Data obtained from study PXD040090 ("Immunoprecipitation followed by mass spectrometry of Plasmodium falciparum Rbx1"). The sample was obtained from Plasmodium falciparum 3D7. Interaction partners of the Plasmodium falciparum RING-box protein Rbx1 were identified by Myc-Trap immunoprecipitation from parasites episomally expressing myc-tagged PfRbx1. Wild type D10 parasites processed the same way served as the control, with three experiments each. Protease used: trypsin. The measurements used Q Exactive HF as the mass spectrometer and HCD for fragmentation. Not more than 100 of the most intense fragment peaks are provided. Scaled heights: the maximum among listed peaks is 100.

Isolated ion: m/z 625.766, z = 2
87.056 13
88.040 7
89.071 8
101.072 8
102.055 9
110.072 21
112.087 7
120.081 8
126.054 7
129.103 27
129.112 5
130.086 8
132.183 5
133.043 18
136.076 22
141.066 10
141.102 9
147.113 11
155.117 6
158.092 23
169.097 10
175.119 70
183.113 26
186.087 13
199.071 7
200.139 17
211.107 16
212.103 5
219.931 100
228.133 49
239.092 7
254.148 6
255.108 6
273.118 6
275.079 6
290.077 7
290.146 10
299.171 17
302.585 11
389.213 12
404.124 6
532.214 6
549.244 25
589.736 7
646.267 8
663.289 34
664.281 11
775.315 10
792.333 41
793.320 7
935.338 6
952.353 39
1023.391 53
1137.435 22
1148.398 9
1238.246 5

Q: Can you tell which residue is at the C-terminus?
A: Arginine (R)

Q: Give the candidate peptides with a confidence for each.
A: INAC[Carbamidomethyl]ENC[Carbamidomethyl]VDR, probability 0.99

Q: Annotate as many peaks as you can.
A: 87.06 -> immonium N; 88.04 -> immonium D; 102.06 -> immonium E; 112.09 -> immonium R-NH3; 129.11 -> immonium R; 133.04 -> immonium C(cam); 158.09 -> y1-NH3; 175.12 -> y1; 186.09 -> internal-NA; 200.14 -> a2; 211.11 -> b2-NH3; 228.13 -> b2; 273.12 -> y2-NH3; 275.08 -> internal-NC[Carbamidomethyl]; 290.08 -> internal-C[Carbamidomethyl]E; 290.15 -> y2; 299.17 -> b3; 389.21 -> y3; 404.12 -> internal-C[Carbamidomethyl]EN; 532.21 -> y4-NH3; 549.24 -> y4; 646.27 -> y5-NH3; 663.29 -> y5; 775.32 -> y6-NH3; 792.33 -> y6; 935.34 -> y7-NH3; 952.35 -> y7; 1023.39 -> y8; 1137.44 -> y9

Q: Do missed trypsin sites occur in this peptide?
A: No missed sites.

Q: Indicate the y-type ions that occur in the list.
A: y1, y2, y3, y4, y5, y6, y7, y8 and y9.

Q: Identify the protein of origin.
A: acetate--CoA ligase (PF3D7_0627800, C6KTB4), residues 109 to 118.

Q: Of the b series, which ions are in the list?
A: b2 and b3.